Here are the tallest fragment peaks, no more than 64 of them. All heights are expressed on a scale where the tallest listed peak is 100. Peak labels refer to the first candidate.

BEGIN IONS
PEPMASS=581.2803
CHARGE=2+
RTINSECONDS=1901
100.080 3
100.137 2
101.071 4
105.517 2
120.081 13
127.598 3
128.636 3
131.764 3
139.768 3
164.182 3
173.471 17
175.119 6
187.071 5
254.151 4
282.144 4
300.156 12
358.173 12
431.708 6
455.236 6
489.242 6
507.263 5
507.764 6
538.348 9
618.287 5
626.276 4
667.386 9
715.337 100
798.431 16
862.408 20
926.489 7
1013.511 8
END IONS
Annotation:
  175.12 y1 +R
  489.24 y4 +GQE
  618.29 y5 +E
  715.34 y6 +P
  358.17 y6(2+)
  862.41 y7 +F
  431.71 y7(2+)
  187.07 b2 +EG
  300.16 b3 +L
  282.14 b3-18
  101.07 imm Q
  120.08 imm F
Rank 1: EGLFPEGQER (prob. 99%)
PTMs: none; Monoisotopic mass: 1160.5462 Da; Explained intensity: 63%; Bonds covered: 6 of 9; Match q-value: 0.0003; Species: Schizosaccharomyces japonicus; Observed mass: 1160.546 Da

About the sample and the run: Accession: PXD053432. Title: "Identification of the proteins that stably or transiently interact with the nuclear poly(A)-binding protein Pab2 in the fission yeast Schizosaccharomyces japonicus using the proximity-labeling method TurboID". The sample under study is from Schizosaccharomyces japonicus. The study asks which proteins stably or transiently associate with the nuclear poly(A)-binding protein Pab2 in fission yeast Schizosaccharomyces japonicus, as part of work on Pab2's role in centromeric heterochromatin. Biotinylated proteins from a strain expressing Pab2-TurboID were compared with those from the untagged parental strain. Sample conditions: material: vegetative cells; genotype: Pab2-TurboID fusion; treatment: bait: Pab2-TurboID proximity labeling; extract: streptavidin enrichment of biotinylated proteins. Digest: trypsin. The mass spectrometer used was Orbitrap Fusion, with HCD as the fragmentation method.